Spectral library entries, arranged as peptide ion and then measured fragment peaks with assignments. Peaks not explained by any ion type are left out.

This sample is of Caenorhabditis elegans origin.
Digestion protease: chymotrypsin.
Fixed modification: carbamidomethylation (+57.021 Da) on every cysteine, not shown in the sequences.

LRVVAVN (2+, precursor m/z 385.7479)
86.097;40 imm(L/I),87.056;101 imm(N),112.087;16 imm(R-NH3),116.035;41 y1-NH3,133.061;825 y1
143.118;54 int(VA-CO),171.113;33 int(VA),199.145;16 int(VV),215.103;46 y2-NH3,232.130;34 y2
253.167;281 b2-NH3,270.193;171 b2,341.267;67 a3,352.235;146 b3-NH3,369.262;106 b3
440.335;235 a4,451.304;59 b4-NH3,468.331;294 b4,511.373;718 a5,522.342;34 b5-NH3
539.368;1000 b5,610.441;618 a6,638.436;102 b6
Est. probability: 99%

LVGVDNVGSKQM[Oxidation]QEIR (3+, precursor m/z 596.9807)
157.098;105 int(VG),175.119;125 y1,185.165;1000 a2,213.160;294 b2,230.078;221 int(DN)
270.182;157 b3,272.125;84 int(GVD),288.204;263 y2,329.147;99 int(VDN),386.169;165 int(GVDN)
545.307;115 y4,628.344;196 y5-CH4SO,692.342;125 y5,820.401;256 y6,884.498;166 y7-CH4SO
948.495;130 y7,971.529;169 y8-CH4SO,1028.551;964 y9-CH4SO,1035.528;159 y8,1092.549;797 y9
1127.619;196 y10-CH4SO,1191.618;205 y10,1241.663;179 y11-CH4SO,1305.662;161 y11,1356.690;292 y12-CH4SO
1420.690;275 y12,1559.761;95 y14-NH3,1576.780;522 y14,1611.850;89 y15-CH4SO,1675.849;87 y15
Est. probability: 99%

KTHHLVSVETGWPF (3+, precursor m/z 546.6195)
159.092;558 imm(W),159.113;49 int(VS-CO),166.087;22 y1,187.108;43 int(VS),216.114;38 int(GW-CO)
244.109;27 int(GW),251.151;28 int(HL),263.140;1000 y2,275.126;29 int(HH),388.212;21 int(HHL)
504.270;37 b4,589.359;44 a5,617.353;67 b5,688.428;41 a6,716.422;97 b6
785.443;51 b7-H2O,803.453;83 b7,874.525;51 a8,884.513;56 b8-H2O,902.522;93 b8
1031.564;84 b9,1114.603;43 b10-H2O,1132.614;32 b10,1161.638;39 a11,1171.623;105 b11-H2O
1189.633;238 b11
Est. probability: 99%